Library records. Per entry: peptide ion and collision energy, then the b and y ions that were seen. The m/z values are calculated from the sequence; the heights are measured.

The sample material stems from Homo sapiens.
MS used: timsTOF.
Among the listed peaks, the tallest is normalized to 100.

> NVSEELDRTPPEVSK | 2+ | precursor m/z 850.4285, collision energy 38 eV
333.213;60 y3
656.361;92 y6
672.320;43 b6
757.409;55 y7
913.510;100 y8
943.448;57 b8
1044.496;79 b9
1367.644;83 b12
1399.706;77 y12
1466.712;66 b13

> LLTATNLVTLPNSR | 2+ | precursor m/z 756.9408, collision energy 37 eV
227.175;53 b2
328.223;59 b3
376.194;83 y3
399.260;66 b4
473.247;100 y4
500.308;40 b5
586.331;95 y5
614.351;59 b6
687.378;88 y6
727.435;54 b7
786.447;75 y7
826.503;43 b8
899.531;56 y8
927.551;29 b9
1013.574;79 y9
1040.635;72 b10
1114.621;57 y10
1137.688;29 b11
1185.659;25 y11
1286.706;43 y12

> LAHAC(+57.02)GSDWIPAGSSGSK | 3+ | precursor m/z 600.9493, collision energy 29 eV
345.674;33 y8++
402.217;18 y9++
465.230;24 y5
499.711;45 b9++
522.252;15 y6
553.255;19 b5
593.289;11 y7
604.779;25 b11++
690.342;100 y8
712.325;10 b14++
803.426;23 y9
812.336;55 b8
998.415;17 b9
1111.499;15 b10

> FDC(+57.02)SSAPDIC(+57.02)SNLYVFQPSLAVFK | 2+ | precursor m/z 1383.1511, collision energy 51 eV
294.181;40 y2
393.250;74 y3
464.287;37 y4
668.234;100 b6
761.456;30 y7
880.314;36 b8
889.514;29 y8
993.398;67 b9
1036.583;53 y9
1153.429;33 b10
1298.714;51 y11
1354.504;23 b12
1411.798;41 y12
1467.588;50 b13
1612.873;72 y14
1630.651;32 b14

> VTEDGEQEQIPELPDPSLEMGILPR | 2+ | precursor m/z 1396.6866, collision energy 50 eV
631.257;72 b6
1129.501;100 b10
1324.693;28 y12
1468.680;39 b13
1663.872;60 y15

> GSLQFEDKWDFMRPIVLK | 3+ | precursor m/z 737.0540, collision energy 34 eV
386.203;66 b4
533.272;26 b5
716.910;36 y11++
838.945;45 y13++
912.479;100 y14++
975.483;60 b16++
976.509;37 y15++
1032.025;34 b17++
1033.051;63 y16++

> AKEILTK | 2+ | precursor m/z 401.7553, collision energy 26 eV
248.160;26 y2
329.182;42 b3
361.245;26 y3
442.266;22 b4
474.329;43 y4
555.350;22 b5
603.371;100 y5
656.398;33 b6
731.466;23 y6

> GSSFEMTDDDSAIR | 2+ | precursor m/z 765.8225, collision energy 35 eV
232.093;44 b3
359.240;31 y3
379.161;68 b4
446.272;54 y4
508.204;70 b5
561.299;36 y5
639.244;32 b6
676.326;100 y6
740.292;13 b7
791.353;48 y7
855.319;22 b8
892.401;75 y8
970.346;17 b9
1023.441;55 y9
1152.484;76 y10
1172.405;23 b11
1299.552;26 y11
1356.526;20 b13

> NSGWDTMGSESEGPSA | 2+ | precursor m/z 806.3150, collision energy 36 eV
274.140;100 y3
331.161;61 y4
460.204;56 y5
547.236;57 y6
560.210;81 b5
661.258;40 b6
676.278;80 y7
763.310;45 y8
792.298;40 b7
849.320;52 b8
936.352;58 b9

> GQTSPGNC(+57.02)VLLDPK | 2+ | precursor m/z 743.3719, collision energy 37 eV
244.166;80 y2
287.135;68 b3
359.193;23 y3
374.167;100 b4
471.220;37 b5
472.277;47 y4
528.241;23 b6
585.361;74 y5
642.284;28 b7
684.429;30 y6
802.315;54 b8
844.460;18 y7
901.383;30 b9
958.503;34 y8
1014.467;38 b10
1015.524;29 y9
1112.577;21 y10
1127.551;48 b11
1199.609;35 y11
1242.578;53 b12
1300.657;33 y12
1339.631;35 b13

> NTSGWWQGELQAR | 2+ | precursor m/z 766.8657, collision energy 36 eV
246.156;84 y2
360.151;46 b4
374.215;17 y3
487.299;91 y4
546.231;70 b5
616.341;46 y5
673.363;100 y6
732.310;39 b6
801.421;41 y7
860.369;31 b7
917.390;35 b8
987.501;36 y8
1046.433;19 b9
1230.601;36 y10
1317.633;19 y11